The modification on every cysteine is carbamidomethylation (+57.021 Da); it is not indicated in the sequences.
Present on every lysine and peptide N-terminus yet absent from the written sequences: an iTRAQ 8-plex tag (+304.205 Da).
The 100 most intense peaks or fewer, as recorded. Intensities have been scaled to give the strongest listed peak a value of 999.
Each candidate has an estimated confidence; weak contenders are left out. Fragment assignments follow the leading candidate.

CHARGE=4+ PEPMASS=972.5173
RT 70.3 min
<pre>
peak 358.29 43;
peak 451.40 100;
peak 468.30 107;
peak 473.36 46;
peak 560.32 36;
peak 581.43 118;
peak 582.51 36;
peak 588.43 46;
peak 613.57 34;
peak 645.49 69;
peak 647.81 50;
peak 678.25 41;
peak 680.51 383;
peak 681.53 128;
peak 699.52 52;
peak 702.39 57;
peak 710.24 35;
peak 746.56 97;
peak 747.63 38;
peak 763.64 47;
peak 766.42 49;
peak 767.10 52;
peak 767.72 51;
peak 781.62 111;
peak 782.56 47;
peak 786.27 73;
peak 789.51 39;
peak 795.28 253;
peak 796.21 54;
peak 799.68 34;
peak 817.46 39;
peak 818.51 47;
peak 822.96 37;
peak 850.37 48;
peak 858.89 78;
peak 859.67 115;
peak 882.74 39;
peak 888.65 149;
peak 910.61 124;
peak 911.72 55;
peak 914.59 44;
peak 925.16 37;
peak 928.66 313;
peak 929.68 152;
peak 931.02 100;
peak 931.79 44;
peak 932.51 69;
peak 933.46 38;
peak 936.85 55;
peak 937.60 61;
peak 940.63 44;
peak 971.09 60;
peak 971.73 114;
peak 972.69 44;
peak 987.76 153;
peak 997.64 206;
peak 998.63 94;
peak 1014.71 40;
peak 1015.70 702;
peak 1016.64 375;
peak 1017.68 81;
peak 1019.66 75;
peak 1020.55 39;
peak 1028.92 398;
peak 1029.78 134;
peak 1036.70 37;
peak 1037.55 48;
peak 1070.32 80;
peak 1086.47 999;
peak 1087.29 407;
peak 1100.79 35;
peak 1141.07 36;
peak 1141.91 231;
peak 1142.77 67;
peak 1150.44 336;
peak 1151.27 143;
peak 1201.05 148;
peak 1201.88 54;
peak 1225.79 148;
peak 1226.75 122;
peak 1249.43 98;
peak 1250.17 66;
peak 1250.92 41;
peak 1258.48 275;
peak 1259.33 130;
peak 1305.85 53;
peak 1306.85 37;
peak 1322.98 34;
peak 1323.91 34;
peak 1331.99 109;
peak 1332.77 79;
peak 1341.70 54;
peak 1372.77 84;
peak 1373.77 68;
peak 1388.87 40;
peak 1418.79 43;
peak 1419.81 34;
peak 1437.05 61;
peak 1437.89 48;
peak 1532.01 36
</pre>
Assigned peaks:
451.40 y(1)
468.30 b(1)
581.43 b(2)
582.51 b(2) 13C
588.43 y(2)
645.49 y(3)
680.51 b(3)
681.53 b(3) 13C
746.56 y(4)
747.63 y(4) 13C
781.62 b(4)
782.56 b(4) 13C
859.67 y(5)
910.61 b(5)-H2O
911.72 b(5)-H2O 13C
928.66 b(5)
929.68 b(5) 13C
997.64 b(6)-H2O
998.63 b(6)-H2O 13C
1015.70 b(6)
1016.64 b(6) 13C
1028.92 y(15)^2
1070.32 y(25)^3
1086.47 y(16)^2 or b(16)^2
1150.44 y(17)^2
1201.05 y(18)^2
1225.79 b(8)
1226.75 b(8) 13C
1249.43 y(19)-H2O^2
1258.48 y(19)^2
1305.85 y(8)
1306.85 y(8) 13C
1331.99 y(20)^2
1372.77 b(9)
1373.77 b(9) 13C
1418.79 y(9)
1419.81 y(9) 13C
1532.01 y(10)
Peptide matches:
#1 YLVTFSPLM(+15.99)DTQDDPQAIIIW(+31.99)DILTGHK [moderate, 80%]
Neutral mass: 3886.040 Da

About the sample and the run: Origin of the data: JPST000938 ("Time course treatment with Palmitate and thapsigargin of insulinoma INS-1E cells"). Derived from Rattus rattus. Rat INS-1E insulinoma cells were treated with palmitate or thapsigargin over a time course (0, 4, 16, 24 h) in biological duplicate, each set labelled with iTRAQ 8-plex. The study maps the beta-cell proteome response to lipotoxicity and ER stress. The digesting enzyme was trypsin. Setup: LTQ Orbitrap Velos, CID. Expect fragment mass errors of up to 0.5 m/z.